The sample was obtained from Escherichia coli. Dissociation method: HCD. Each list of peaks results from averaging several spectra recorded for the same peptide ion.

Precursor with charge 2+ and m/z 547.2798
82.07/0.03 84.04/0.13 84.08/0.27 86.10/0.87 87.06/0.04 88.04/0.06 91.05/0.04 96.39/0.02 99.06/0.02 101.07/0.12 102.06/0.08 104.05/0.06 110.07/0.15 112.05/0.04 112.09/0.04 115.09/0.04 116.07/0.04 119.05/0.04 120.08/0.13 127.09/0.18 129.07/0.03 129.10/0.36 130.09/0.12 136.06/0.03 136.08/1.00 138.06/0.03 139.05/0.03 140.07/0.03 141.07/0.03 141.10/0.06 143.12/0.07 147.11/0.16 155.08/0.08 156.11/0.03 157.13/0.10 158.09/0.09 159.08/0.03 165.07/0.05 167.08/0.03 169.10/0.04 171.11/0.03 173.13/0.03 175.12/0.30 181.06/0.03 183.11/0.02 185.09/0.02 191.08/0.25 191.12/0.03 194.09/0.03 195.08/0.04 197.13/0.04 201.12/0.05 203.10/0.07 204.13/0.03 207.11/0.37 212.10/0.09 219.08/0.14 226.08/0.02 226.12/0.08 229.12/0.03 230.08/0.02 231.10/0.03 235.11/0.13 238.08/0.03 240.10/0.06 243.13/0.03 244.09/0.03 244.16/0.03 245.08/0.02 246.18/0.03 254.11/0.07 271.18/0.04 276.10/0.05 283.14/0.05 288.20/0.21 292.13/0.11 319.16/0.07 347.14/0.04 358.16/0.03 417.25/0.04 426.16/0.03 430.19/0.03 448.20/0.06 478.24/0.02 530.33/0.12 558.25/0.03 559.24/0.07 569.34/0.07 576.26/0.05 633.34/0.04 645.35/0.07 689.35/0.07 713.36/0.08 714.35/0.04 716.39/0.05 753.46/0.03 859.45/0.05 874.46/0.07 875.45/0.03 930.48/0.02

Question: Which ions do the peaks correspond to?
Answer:
147.11,y1
319.16,y3
448.20,y4
576.26,y5
689.35,y6
859.45,y8
930.48,y9
235.11,b2
292.13,b3
129.10,y1-H2O
130.09,y1-NH3
430.19,y4-H2O
558.25,y5-H2O
559.24,y5-NH3
207.11,a2
84.04,E-H2O immonium
84.08,K-NH3 immonium
86.10,L/I immonium
88.04,D immonium
101.07,Q immonium
102.06,E immonium
136.08,Y immonium

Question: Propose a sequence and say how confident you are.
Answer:
- YAGLIQEGDK [very strong, 99%]

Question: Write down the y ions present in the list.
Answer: y1, y3, y4, y5, y6, y8 and y9.

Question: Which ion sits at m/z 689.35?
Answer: The peak at m/z 689.35 is y6: the last 6 residues (IQEGDK), charge 1+.

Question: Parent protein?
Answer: DNA polymerase II (polB, P21189), residues 617 to 626.